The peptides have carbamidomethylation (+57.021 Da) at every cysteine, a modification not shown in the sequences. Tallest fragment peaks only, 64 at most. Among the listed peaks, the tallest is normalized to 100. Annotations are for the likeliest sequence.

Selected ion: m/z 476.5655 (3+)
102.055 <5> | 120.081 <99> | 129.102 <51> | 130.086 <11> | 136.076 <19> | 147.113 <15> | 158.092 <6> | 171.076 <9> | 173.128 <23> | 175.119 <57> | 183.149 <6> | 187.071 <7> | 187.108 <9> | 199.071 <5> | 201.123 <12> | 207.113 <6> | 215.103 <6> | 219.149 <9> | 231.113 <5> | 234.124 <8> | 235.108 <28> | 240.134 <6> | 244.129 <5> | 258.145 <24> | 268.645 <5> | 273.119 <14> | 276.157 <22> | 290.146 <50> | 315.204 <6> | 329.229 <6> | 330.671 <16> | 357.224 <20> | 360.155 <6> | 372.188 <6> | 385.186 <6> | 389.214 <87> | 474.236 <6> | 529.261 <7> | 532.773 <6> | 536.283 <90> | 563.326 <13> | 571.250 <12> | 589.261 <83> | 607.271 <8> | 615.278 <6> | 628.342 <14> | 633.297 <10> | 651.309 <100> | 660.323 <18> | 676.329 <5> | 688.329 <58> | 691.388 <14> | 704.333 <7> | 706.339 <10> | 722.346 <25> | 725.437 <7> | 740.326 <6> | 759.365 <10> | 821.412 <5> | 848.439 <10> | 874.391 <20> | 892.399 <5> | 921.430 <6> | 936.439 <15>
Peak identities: y1+ (175.12), y2+ (290.15), y3+ (389.21), y4+ (536.28), y4++ (268.65), y5+ (651.31), y6+ (722.35), y7+ (821.41), y8+ (936.44), y9++ (532.77), b5+ (607.27), b6+ (706.34), b8+ (892.40), y1-NH3+ (158.09), y2-NH3+ (273.12), y3-NH3+ (372.19), y5-H2O+ (633.30), y6-H2O+ (704.33), b2-H2O+ (199.07), b4-H2O+ (474.24), b5-H2O+ (589.26), b6-H2O+ (688.33), b7-H2O+ (759.37), b8-H2O+ (874.39), a1+ (102.06), AD internal (187.07), DV-CO internal (187.11), SF-CO internal (207.11), DV internal (215.10), SF internal (235.11), KD internal (244.13), Imm-F (120.08)
Interpretation: ESFKDVADFVDR, probability 99%
Modified residues: none
Formula: C63H94N16O22
Calculated monoisotopic mass: 1426.6729 Da
Error: +1.3 ppm
Matched intensity: 68%
Cleavages seen: 9 of 11
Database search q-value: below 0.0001
Protein match: Probable sodium/metabolite cotransporter BASS4, chloroplastic (KIW84_062931, A0A9D4W844)
Location: 262-273

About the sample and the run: Biological source: Lathyrus oleraceus. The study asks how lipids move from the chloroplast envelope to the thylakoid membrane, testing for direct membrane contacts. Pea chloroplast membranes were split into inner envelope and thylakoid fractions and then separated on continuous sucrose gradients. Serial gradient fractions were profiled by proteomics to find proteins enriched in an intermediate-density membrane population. The sample: material: chloroplast membrane fraction; extract: sucrose gradient membrane fraction, in-gel tryptic digest. Protease used: trypsin. Instrument: Orbitrap Eclipse.